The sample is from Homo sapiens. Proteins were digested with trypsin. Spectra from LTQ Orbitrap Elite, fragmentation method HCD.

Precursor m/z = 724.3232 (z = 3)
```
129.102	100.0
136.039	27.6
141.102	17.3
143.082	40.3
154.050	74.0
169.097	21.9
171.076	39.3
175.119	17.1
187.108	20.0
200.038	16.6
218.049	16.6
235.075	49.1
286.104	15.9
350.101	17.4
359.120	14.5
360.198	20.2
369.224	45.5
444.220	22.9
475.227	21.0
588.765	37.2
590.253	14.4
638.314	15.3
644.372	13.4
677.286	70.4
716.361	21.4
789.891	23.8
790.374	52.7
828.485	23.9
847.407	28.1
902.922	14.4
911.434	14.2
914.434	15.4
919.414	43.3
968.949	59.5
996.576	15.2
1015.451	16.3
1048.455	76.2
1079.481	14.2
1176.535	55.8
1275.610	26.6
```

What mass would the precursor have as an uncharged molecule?
First m/z − 1.00728, then × 3: 2169.948 Da.

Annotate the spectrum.
y1 +R (175.119), y3 +NA (360.198), y4 +D (475.227), y5 +D (590.253), y6 +S (677.286), y7 +I (790.374), y8 +E (919.414), y9 +E (1048.455), y11 +VK (1275.610), y11++ (638.314), y13++ +GV (716.361), y14++ +F (789.891), y15++ +D (847.407), y16++ +Q (911.434), y17++ +D (968.949), b2 +SM[Oxidation] (235.075), b3 +D (350.101), y16-NH3++ (902.922), b2-CH4SO (171.076), b3-CH4SO (286.104), internal DQD (359.120)

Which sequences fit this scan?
{"SM[Oxidation]DQDFGVVKEEISDDNAR": 0.99}